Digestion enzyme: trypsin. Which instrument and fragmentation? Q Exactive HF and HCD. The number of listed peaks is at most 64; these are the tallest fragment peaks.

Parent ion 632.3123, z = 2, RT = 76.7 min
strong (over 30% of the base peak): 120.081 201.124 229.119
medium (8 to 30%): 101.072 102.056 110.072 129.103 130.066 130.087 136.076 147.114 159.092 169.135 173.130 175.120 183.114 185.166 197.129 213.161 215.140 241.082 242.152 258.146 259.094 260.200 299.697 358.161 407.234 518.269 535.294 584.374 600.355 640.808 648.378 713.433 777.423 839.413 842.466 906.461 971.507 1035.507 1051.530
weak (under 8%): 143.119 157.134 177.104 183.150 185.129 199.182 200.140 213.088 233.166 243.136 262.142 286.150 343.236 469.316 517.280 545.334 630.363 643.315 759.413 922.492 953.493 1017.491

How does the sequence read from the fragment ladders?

Precursor m/z 632.3123, charge 2+, neutral mass 1262.610 Da.

y series, read from the C-terminus, beginning at water plus a proton (19.018):
y1 147.114: +128.096 = K
y2 260.200: +113.086 = L/I
y3 407.234: +147.034 = M(+15.99)
y4 535.294: +128.060 = Q
y5 648.378: +113.084 = L/I
y6 777.423: +129.045 = E
y7 906.461: +129.038 = E
y8 1035.507: +129.046 = E
What remains between the final y ion and the whole peptide (MH+)? 228.11 = possibly D + L/I, or E + V, or M + P

b series from the N-terminal end, starting value H+ (1.007):
b2 229.119: +228.112 = possibly D + L/I, or E + V, or M + P
b3 358.161: +129.042 = E

Partial sequence: [228.112]EEELQM(ox)LK. I and L are not distinguished.

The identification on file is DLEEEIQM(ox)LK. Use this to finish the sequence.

Gap 228.112 -> DL (228.111)
Calculated mass 1262.606 Da; observed 1262.610 Da.

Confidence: very strong
What each peak is:
101.07	imm Q
102.06	imm E
129.10	y1-H2O
130.09	y1-NH3
147.11	y1
201.12	a2
229.12	b2
260.20	y2
343.24	y3-CH4SO
358.16	b3
407.23	y3
517.28	y4-H2O
518.27	y4-NH3
535.29	y4
648.38	y5
759.41	y6-H2O
777.42	y6
842.47	y7-CH4SO
906.46	y7
971.51	y8-CH4SO
1017.49	y8-H2O
1035.51	y8